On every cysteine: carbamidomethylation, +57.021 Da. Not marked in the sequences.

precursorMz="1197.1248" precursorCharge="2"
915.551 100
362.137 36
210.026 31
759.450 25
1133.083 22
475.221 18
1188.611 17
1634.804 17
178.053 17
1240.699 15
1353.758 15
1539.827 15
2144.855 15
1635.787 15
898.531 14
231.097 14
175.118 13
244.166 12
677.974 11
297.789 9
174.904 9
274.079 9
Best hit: TEMLYQAWLGGLDRPYVRPK
Match confidence: good, 90%
Alternatives: none in contention
Modified residues: none | Chemical formula: C110H169N29O29S | Monoisotopic mass: 2392.2362 Da | Matched intensity: 63% | Cleavages seen: 6 of 19 | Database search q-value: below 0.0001 | From protein: Uncharacterized protein (LtaPh_1513400, A0A640KIL4) | Organism: Leishmania tarentolae | Order taken from the database: T1-E2, Y5-D13, P15-R18, P19-K20
Assigned peaks: 244.166: y2, 759.450: y6, 915.551: y7, 231.097: b2, 362.137: b3, 475.221: b4, 1634.804: b14, 898.531: y7-NH3, 1353.758: y12-NH3, 1539.827: y13-NH3, 1188.611: precursor-NH3²⁺

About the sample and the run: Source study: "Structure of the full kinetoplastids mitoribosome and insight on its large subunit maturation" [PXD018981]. Species in the dataset: Leishmania tarentolae and Trypanosoma cruzi cruzi. enzyme=trypsin. These spectra were measured on Q Exactive.